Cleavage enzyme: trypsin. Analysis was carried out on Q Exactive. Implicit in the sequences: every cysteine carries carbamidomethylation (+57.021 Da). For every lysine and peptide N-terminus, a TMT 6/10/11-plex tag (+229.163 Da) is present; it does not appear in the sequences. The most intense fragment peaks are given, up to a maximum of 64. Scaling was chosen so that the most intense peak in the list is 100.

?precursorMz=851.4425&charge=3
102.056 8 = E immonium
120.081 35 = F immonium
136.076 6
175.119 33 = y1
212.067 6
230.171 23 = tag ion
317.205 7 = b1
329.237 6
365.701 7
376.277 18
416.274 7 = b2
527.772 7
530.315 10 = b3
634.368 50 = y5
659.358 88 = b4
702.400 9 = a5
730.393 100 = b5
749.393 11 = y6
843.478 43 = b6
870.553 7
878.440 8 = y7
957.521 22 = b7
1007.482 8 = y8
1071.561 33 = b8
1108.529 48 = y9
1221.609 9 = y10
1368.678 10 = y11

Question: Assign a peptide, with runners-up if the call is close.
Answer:
1. SVNEALNNLFITEEDFQALR (secure, 99%)

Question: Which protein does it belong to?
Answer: Clathrin heavy chain (cltcb, A0A8M2B3R2), residues 1462 to 1481.

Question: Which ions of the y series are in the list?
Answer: y1, y5, y6, y7, y8, y9, y10 and y11.

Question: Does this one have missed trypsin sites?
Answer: Missed cleavages: none.

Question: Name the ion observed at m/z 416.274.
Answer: m/z 416.274 is b2: the first 2 residues (SV), charge 1+.